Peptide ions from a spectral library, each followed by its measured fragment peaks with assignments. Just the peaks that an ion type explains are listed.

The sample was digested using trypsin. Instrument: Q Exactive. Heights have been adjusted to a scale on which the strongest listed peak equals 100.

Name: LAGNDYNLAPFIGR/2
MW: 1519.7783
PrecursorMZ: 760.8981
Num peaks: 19
120.081 34 immonium F
136.076 44 immonium Y
157.134 33 a2
175.119 17 y1
185.129 31 b2
228.134 8 NL internal
232.141 32 y2
242.150 12 b3
287.099 12 GND internal
345.225 8 y3
358.136 13 AGND internal
454.194 10 b5-NH3
589.346 100 y5
660.383 68 y6
773.467 35 y7
887.510 42 y8
1050.572 32 y9
1165.601 17 y10
1336.664 13 y12
Conf.: high, 99%

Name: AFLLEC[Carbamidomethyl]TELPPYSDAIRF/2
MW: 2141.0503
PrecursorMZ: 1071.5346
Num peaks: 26
191.118 4 a2
199.181 2 LL-CO internal
219.113 22 b2
227.176 3 LL internal
243.134 7 LE internal
322.187 4 y2
332.197 28 b3
348.155 3 PYS internal
356.218 3 LLE internal
403.165 2 LEC[Carbamidomethyl] internal
445.281 2 b4
504.212 3 LEC[Carbamidomethyl]T internal
506.309 12 y4
574.323 3 b5
708.368 3 y6
968.482 8 y8
1047.528 3 y9-H2O
1048.512 3 y9-NH3
1065.537 100 y9
1178.620 14 y10
1307.658 4 y11
1408.711 3 y12
1568.729 4 y13
1679.769 2 y14-H2O
1697.784 4 y14
1698.780 6 y14 iso1
Conf.: high, 99%

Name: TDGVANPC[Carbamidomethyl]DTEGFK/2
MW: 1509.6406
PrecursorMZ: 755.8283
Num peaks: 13
120.081 13 immonium F
129.103 62 y1-H2O
130.087 10 y1-NH3
147.113 14 y1
157.098 12 GV internal
217.082 20 b2
274.104 59 b3
373.117 15 PC[Carbamidomethyl]D internal
541.228 11 b6-NH3
581.294 16 y5
953.404 100 y8
1067.447 20 y9
1138.484 22 y10
Conf.: high, 99%